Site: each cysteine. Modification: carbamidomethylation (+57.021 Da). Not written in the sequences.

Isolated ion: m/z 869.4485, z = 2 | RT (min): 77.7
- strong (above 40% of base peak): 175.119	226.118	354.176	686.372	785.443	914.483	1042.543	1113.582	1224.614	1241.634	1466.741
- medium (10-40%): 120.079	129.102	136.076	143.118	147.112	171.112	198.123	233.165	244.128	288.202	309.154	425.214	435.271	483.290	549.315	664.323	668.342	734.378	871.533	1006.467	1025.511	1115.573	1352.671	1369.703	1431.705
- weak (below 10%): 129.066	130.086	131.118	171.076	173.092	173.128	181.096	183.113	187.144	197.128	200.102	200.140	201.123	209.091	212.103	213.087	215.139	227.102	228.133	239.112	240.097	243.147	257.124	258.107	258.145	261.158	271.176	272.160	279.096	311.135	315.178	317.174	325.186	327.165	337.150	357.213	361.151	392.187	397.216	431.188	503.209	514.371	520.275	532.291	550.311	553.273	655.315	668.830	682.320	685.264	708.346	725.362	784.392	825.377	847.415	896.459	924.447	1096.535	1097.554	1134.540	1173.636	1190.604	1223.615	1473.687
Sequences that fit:
#1 VATPQQAQEVHNFLR, probability 0.90
Mass error: -7.7 ppm | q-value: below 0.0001 | Measured neutral mass: 1736.882 Da
Ion assignments:
175.119,y1 +R
288.202,y2 +L
435.271,y3 +F
549.315,y4 +N
686.372,y5 +H
785.443,y6 +V
914.483,y7 +E
1042.543,y8 +Q
1113.582,y9 +A
1241.634,y10 +Q
1369.703,y11 +Q
1466.741,y12 +P
784.392,y13++ +T
171.112,b2 +VA
272.160,b3 +T
271.176,y2-NH3
532.291,y4-NH3
896.459,y7-H2O
1025.511,y8-NH3
1223.615,y10-H2O
1224.614,y10-NH3
1352.671,y11-NH3
725.362,y12-NH3++
143.118,a2
173.092,AT internal
198.123,PQ-CO internal
200.102,QA internal
226.118,PQ internal
233.165,FL-CO internal
240.097,QE-H2O internal
257.124,QQ internal
258.107,QE internal
261.158,FL internal
309.154,TPQ-H2O internal
327.165,TPQ internal
354.176,PQQ internal
425.214,PQQA internal
553.273,PQQAQ internal
120.079,immonium F

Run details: Origin (species): Schistosoma mansoni. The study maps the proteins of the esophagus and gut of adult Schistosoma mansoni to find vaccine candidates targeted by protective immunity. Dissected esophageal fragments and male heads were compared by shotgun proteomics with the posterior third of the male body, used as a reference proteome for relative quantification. Experimental condition: material: male posterior third (back end); time: adult, 45 days after mouse infection; sex: male. Enzyme used for proteolysis: trypsin.